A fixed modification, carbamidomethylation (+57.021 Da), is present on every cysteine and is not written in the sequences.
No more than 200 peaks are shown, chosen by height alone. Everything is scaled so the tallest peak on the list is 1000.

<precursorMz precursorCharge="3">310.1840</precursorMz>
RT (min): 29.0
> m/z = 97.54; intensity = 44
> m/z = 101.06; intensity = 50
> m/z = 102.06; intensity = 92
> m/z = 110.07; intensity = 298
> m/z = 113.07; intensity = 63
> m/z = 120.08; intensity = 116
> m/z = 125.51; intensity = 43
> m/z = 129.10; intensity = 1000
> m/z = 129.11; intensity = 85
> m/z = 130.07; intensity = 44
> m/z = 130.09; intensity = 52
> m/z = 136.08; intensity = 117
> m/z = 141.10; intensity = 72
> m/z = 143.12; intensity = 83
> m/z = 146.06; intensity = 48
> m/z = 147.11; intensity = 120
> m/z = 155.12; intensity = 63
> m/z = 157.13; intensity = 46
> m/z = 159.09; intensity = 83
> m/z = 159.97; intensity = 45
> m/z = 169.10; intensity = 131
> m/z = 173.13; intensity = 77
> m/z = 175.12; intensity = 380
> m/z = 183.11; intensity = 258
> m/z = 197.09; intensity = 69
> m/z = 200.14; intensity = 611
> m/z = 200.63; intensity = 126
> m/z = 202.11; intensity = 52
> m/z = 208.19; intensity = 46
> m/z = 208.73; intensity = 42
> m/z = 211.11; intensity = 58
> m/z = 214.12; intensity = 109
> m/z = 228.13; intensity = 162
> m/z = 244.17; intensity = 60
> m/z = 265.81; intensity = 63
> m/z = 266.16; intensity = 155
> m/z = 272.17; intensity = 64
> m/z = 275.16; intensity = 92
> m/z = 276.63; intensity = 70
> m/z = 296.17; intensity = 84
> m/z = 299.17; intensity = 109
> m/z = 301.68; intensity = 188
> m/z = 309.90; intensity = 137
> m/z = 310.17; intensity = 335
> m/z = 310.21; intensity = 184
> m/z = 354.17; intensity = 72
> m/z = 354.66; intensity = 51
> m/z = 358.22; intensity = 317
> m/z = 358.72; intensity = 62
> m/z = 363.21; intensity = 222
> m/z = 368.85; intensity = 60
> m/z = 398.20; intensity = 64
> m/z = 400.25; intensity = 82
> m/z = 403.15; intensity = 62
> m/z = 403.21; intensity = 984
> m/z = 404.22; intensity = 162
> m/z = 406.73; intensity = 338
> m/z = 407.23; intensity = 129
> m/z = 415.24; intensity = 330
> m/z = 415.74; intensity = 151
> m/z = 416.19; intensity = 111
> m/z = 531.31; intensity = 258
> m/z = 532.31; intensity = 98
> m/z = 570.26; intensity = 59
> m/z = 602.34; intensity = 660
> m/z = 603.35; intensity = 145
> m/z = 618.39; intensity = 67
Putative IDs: {"VNLAKPMR": "near certain, 99%"}
Modified residues: none
Molecular formula: C40H73N13O10S
Monoisotopic mass: 927.5324 Da
Cleavages seen: 6 of 7
Organism: Cricetulus griseus
Precursor neutral mass: 927.530 Da
Order not shown by the fragments: P6-M7
Fragment matches: 129.11 [immonium R] | 175.12 [y1] | 197.09 [b2-NH3] | 200.14 [AK internal] | 202.11 [y3^2+] | 214.12 [b2] | 228.13 [NL internal] | 266.16 [y4^2+] | 299.17 [NLA internal] | 301.68 [y5^2+] | 358.22 [y6^2+] | 358.72 [y6^2+ isotope] | 403.21 [y3] | 404.22 [y3 isotope] | 406.73 [y7-NH3^2+] | 407.23 [y7-NH3^2+ isotope] | 415.24 [y7^2+] | 415.74 [y7^2+ isotope] | 531.31 [y4] | 532.31 [y4 isotope] | 602.34 [y5] | 603.35 [y5 isotope]

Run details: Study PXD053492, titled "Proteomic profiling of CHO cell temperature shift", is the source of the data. The sample is from Cricetulus griseus. Conditions of this sample: strain: CHO-K1 (monoclonal antibody producing); material: cells; medium: SFM-II; treatment: 37 °C (no shift). The protease used was trypsin. Spectra from Orbitrap Eclipse, fragmentation method HCD.